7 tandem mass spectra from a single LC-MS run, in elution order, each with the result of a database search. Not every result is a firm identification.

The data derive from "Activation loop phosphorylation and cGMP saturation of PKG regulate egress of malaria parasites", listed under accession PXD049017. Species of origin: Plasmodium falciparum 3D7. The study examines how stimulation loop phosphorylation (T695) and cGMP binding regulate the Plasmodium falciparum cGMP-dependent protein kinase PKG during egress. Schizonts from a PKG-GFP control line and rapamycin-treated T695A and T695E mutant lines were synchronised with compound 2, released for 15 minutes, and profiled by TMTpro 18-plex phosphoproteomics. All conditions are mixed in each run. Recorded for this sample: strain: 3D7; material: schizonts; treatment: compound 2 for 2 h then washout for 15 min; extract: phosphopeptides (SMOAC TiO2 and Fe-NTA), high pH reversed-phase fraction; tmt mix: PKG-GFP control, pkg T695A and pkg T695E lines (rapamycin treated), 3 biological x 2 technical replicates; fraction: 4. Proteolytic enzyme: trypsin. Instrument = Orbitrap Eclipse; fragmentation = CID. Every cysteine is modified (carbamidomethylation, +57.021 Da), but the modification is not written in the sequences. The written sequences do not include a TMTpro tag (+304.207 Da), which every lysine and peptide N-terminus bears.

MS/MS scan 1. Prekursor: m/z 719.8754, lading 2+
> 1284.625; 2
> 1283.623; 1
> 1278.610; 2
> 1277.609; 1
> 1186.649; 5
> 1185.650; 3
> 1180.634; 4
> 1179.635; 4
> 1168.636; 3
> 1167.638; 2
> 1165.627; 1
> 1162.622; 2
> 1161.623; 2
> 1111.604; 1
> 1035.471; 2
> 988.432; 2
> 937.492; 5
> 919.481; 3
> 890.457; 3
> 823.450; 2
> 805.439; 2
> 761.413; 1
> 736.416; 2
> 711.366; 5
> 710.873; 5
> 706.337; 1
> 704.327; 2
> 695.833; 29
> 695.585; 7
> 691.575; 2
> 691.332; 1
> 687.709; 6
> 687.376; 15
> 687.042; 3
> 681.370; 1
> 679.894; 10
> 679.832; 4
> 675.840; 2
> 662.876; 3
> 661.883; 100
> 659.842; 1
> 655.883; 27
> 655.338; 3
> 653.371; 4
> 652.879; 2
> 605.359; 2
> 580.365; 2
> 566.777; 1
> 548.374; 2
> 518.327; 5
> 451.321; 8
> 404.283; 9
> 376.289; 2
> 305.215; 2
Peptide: VNSS[Phospho]SEK [0.60] / VNSSS[Phospho]EK [0.35]
The doubt is over which residue is modified.
Taxon: Plasmodium falciparum
Peak assignments (best match): intact tag = 305.22, a1 = 376.29, b1 = 404.28, y1 = 451.32, b2 = 518.33, y2 = 580.37, b3 = 605.36, precursor-H2O++ = 710.87, precursor-NH3++ = 711.37, y4-H3PO4 = 736.42, b5-H3PO4 = 761.41, y5-H3PO4 = 823.45, b6-H3PO4 = 890.46, y6-H3PO4 = 937.49, b6 = 988.43, y6 = 1035.47

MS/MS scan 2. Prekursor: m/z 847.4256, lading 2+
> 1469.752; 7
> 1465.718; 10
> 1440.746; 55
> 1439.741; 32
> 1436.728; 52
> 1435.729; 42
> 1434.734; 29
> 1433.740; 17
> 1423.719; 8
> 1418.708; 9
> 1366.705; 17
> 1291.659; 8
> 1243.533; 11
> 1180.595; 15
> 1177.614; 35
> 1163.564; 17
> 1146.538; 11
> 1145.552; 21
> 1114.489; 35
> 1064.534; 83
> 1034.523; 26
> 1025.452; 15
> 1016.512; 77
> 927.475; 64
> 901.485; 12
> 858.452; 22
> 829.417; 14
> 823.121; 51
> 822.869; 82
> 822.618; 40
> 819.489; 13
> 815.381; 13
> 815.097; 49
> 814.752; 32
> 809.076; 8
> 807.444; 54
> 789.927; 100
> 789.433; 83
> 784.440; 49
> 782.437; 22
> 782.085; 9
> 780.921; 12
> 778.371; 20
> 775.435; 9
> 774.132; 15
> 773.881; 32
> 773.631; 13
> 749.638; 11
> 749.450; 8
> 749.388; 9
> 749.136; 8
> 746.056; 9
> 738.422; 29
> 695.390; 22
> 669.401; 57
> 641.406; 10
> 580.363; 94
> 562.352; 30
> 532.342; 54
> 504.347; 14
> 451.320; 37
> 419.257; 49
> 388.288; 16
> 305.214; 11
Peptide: NIHS[Phospho]YDEK [0.99]
Taxon: Plasmodium falciparum
Peak assignments: intact tag = 305.21, b1 = 419.26, y1 = 451.32, a2 = 504.35, b2 = 532.34, y2-H2O = 562.35, y2 = 580.36, a3 = 641.41, b3 = 669.40, y3 = 695.39, b4-H3PO4 = 738.42, y4 = 858.45, b5-H3PO4 = 901.49, y5-H3PO4 = 927.48, b6-H3PO4 = 1016.51, y5 = 1025.45, y6-H3PO4 = 1064.53, b6 = 1114.49, b7-H3PO4 = 1145.55, y7-H3PO4 = 1177.61, b7 = 1243.53

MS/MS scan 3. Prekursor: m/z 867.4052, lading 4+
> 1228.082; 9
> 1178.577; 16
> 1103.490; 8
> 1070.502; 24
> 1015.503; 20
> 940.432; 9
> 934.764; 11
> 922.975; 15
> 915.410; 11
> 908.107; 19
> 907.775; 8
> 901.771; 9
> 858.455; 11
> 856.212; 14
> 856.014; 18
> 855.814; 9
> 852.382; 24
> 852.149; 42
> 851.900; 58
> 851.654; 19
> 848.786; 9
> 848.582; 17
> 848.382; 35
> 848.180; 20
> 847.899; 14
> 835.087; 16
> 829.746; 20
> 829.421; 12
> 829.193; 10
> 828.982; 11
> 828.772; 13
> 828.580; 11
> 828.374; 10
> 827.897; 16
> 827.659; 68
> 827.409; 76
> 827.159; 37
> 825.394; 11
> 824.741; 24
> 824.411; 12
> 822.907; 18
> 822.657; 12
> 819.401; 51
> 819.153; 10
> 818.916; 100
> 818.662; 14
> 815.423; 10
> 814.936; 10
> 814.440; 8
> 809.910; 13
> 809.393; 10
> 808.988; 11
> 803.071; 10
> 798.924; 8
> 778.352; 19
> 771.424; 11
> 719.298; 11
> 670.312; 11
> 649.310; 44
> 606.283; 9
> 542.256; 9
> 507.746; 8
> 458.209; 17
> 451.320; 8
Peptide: NDDEHVS[Phospho]QQGEESSYMSEM[Oxidation]KK [0.45] / NDDEHVS[Phospho]QQGEESSYM[Oxidation]SEMKK [0.40]
The doubt is over which residue is modified.
Taxon: Plasmodium falciparum
Peak assignments (best match): y1 = 451.32, b5++ = 458.21, b6++ = 507.75, b7-H3PO4++ = 542.26, b8-H3PO4++ = 606.28, b3 = 649.31, b9-H3PO4++ = 670.31, b9++ = 719.30, b4 = 778.35, y8++ = 814.44, y8++ 13C = 814.94, b5 = 915.41, y12++ = 1015.50

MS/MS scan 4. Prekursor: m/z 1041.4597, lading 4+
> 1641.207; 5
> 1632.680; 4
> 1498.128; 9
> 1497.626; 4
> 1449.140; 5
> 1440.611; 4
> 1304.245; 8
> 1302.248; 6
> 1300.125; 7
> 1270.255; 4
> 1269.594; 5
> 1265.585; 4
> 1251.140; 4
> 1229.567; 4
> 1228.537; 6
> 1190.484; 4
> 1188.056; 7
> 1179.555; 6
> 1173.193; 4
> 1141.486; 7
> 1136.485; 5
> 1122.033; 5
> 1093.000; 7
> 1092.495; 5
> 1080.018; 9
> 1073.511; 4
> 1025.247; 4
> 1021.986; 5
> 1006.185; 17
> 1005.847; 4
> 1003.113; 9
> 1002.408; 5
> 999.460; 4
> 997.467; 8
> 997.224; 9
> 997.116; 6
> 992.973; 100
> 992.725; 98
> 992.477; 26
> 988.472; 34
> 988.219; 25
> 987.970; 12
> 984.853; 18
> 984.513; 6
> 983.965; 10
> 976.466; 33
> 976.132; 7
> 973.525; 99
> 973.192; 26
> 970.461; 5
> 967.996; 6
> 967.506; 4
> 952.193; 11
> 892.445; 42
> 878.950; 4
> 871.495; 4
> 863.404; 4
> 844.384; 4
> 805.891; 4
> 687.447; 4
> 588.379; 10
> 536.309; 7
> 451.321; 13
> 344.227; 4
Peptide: CEYSYETNKPYDT[Phospho]DTCYDTVS[Phospho]DVHK [0.45] / CEYSYETNKPYDTDTCY[Phospho]DTVS[Phospho]DVHK [0.15] / CEYSYETNKPYDT[Phospho]DTCYDT[Phospho]VSDVHK [0.15] / CEYSYETNKPYDTDT[Phospho]CYDTVS[Phospho]DVHK [0.10]
The doubt is over which residue is modified.
Taxon: Plasmodium falciparum
Peak assignments (best match): y3++ = 344.23, y1 = 451.32, y7-H3PO4++ = 536.31, y2 = 588.38, y3 = 687.45, y11-H3PO4++ = 805.89, b4 = 844.38, y12-H3PO4++ = 863.40, y5-H3PO4 = 871.50, b9++ = 892.45, b12++ = 1080.02, b6 = 1136.49, y16-H3PO4++ = 1141.49, y16++ = 1190.48, b15-H3PO4++ = 1229.57, b18++ = 1497.63, b18++ 13C = 1498.13

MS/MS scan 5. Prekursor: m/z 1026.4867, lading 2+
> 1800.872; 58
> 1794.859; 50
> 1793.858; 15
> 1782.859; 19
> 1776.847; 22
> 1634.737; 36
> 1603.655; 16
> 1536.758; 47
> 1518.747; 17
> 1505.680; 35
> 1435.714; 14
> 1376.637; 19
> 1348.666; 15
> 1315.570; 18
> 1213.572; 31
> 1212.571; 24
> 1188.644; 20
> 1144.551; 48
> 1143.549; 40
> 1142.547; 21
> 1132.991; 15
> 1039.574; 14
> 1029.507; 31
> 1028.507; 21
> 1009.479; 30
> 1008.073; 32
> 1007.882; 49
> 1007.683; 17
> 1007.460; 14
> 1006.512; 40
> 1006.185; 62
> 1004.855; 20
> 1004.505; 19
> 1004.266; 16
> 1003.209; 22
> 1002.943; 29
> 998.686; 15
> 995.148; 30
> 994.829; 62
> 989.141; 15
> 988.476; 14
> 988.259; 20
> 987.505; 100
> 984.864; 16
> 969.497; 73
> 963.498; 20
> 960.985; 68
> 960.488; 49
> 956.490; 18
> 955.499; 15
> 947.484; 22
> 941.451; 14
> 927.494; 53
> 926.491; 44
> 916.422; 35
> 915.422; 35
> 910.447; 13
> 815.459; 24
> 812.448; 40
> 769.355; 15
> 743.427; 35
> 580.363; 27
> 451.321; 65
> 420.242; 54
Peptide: DTSCFINS[Phospho]YEK [0.99]
Taxon: Plasmodium falciparum
Peak assignments: b1 = 420.24, y1 = 451.32, y2 = 580.36, y3 = 743.43, y4-H3PO4 = 812.45, b5 = 915.42, b5 13C = 916.42, y5-H3PO4 = 926.49, b6 = 1028.51, y6-H3PO4 = 1039.57, b7 = 1142.55

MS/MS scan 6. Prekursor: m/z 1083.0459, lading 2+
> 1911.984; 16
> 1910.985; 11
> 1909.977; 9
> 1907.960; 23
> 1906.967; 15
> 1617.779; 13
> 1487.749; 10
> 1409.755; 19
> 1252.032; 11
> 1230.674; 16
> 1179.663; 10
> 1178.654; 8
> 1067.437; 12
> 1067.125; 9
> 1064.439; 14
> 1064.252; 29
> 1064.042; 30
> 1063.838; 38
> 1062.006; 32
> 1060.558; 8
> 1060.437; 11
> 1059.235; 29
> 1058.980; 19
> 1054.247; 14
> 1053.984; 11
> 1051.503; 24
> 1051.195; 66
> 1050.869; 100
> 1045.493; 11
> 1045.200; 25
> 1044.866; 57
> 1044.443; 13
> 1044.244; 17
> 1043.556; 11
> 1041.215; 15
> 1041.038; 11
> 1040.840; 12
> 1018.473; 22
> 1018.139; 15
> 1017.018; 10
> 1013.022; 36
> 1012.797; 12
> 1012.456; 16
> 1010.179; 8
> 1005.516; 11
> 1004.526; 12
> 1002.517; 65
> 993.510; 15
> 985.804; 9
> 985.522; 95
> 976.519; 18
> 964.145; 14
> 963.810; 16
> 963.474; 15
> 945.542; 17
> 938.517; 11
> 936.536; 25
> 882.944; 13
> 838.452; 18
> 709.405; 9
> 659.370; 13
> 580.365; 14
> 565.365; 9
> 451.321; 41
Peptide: EGSVT[Phospho]EQLVEEEK [0.55] / EGS[Phospho]VTEQLVEEEK [0.35]
The doubt is over which residue is modified.
Taxon: Plasmodium falciparum
Peak assignments (best match): y1 = 451.32, y2 = 580.37, b4-H2O = 659.37, y3 = 709.41, y4 = 838.45, y7 = 1178.65, y7 13C = 1179.66, b11-H3PO4 = 1487.75

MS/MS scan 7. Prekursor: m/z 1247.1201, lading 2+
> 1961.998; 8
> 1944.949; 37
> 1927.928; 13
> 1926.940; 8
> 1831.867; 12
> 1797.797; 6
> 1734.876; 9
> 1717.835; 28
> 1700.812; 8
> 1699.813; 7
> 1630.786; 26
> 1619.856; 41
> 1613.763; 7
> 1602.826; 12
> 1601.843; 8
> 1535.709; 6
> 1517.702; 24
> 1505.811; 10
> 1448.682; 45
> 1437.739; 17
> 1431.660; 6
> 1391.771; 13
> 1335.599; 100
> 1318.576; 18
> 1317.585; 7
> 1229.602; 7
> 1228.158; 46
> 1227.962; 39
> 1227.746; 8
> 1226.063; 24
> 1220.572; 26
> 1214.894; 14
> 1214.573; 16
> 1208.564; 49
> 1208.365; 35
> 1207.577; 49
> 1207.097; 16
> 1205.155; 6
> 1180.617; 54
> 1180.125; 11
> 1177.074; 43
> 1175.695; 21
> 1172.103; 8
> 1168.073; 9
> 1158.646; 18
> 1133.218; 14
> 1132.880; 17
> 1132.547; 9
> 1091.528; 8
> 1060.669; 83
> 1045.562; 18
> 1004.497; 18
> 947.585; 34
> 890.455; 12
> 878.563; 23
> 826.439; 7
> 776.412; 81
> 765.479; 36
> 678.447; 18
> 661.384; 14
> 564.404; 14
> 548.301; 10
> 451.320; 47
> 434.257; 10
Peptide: ENLDNNSEDIS[Phospho]LSNIK [0.95]
Taxon: Plasmodium falciparum
Peak assignments: b1 = 434.26, y1 = 451.32, b2 = 548.30, y2 = 564.40, b3 = 661.38, y3 = 678.45, y4 = 765.48, b4 = 776.41, y5 = 878.56, b5 = 890.46, y6-H3PO4 = 947.59, b6 = 1004.50, y6 = 1045.56, y7-H3PO4 = 1060.67, b7 = 1091.53, y7 = 1158.65, y8-H3PO4 = 1175.70, b8 = 1220.57, b9-H2O = 1317.59, b9-NH3 = 1318.58, b9 = 1335.60, y10-H3PO4 = 1391.77, b10-NH3 = 1431.66, b10 = 1448.68, y11-H3PO4 = 1505.81, b11-H3PO4 = 1517.70, y12-H3PO4 = 1619.86, b12-H3PO4 = 1630.79, y12-H2O = 1699.81, y12-NH3 = 1700.81, y12 = 1717.84, y13-H3PO4 = 1734.88, b13-H2O = 1797.80, b14-H3PO4 = 1831.87, y14-H2O = 1927.93, b15-H3PO4 = 1944.95, y15-H3PO4 = 1962.00